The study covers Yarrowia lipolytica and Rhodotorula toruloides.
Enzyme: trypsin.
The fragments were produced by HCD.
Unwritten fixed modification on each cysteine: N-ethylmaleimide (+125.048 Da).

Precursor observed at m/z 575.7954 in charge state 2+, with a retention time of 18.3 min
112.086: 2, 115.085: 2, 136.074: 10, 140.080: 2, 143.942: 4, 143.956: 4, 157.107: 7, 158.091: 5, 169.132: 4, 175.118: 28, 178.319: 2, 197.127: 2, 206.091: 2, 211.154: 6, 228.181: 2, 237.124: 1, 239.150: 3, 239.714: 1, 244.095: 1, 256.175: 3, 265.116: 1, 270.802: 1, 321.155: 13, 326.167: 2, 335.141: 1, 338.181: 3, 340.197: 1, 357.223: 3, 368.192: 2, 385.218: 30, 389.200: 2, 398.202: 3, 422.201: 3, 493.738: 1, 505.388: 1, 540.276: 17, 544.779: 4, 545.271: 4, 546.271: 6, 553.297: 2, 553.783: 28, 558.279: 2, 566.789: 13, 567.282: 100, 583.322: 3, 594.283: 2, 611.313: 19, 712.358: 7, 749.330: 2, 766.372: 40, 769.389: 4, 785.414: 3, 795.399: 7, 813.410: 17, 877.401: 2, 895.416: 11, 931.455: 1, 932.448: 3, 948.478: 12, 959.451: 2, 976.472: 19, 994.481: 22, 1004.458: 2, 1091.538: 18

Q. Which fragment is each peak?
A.
  567.282 precursor-NH3++
  766.372 y6
  385.218 b3
  175.118 y1
  994.481 y8
  611.313 b5
  976.472 b8
  540.276 y4
  813.410 b7
  566.789 precursor-H2O++
  321.155 y2-NH3
  948.478 a8
  895.416 y7
  136.074 Imm-Y
  712.358 b6
  157.107 y1-H2O
  795.399 b7-H2O
  158.091 y1-NH3
  338.181 y2
  785.414 a7
  583.322 a5
  422.201 y3-NH3
  357.223 a3
  256.175 b2
  239.150 b2-NH3
  398.202 b7-H2O++
  368.192 b3-NH3
  594.283 b5-NH3
  326.167 internal VEP
  112.086 Imm-R-NH3
  877.401 y7-H2O
  228.181 a2
  959.451 b8-NH3
  237.124 internal TY-CO
  265.116 internal TY

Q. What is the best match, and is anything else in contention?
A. RVEPETTYR
Est. probability: 99%

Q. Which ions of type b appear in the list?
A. b2, b3, b5, b6, b7 and b8.

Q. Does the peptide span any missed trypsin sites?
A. n = 1; after R1.

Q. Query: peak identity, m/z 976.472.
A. mz=976.472; ion=b8; description=the first 8 residues (RVEPETTY), charge 1+

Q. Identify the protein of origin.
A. Ribosomal protein S9/S16-domain containing protein (FGENESH: predicted gene_3.396, A0A0K3C8M3, Rhodotorula toruloides), residues 356 to 364.